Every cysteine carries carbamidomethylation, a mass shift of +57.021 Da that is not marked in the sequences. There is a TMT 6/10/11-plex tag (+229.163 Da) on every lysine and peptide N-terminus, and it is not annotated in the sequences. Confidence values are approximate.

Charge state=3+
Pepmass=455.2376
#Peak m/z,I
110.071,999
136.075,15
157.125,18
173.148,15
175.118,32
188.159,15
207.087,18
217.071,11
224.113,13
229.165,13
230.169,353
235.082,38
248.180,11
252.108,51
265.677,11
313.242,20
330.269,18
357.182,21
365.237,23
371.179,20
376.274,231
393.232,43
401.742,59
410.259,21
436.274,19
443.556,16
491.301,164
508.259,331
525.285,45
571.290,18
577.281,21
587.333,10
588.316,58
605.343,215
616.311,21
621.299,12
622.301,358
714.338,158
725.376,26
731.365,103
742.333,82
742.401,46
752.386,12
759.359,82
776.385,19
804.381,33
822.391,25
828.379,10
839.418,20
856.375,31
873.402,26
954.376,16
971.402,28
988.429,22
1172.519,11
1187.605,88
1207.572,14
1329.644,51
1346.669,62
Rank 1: YDNHNDK
Certainty: very strong, 99%
Modified residues: only the fixed ones; Molecular formula: C53[13C]8H92N14[15N]2O19; Error: -1.8 ppm; Intensity explained: 78%; Backbone bonds with an ion: 6 of 6; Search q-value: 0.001; Taxon: Nematostella vectensis; Neutral mass: 1362.691 Da; Residues the ladder does not order: none
Assigned peaks: 110.07 imm(H), 136.08 imm(Y), 224.11 int NH-CO, 230.17 tag ion, 252.11 int NH, 365.24 a1+, 371.18 b4-H2O++, 376.27 y1+, 393.23 b1+, 491.30 y2+, 508.26 b2+, 587.33 y3-H2O+, 588.32 y3-NH3+, 605.34 y3+, 622.30 b3+, 725.38 y4-NH3+, 731.37 a4+, 742.33 b4-NH3+, 742.40 y4+, 759.36 b4+, 839.42 y5-NH3+, 856.38 b5-NH3+, 873.40 b5+, 971.40 b6-NH3+, 988.43 b6+

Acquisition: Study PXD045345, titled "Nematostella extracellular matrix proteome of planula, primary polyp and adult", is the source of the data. The biological source of the sample is Nematostella vectensis. The sample: material: decellularized mesoglea (extracellular matrix). The protease here was trypsin. Tandem mass spectra were obtained on Q Exactive.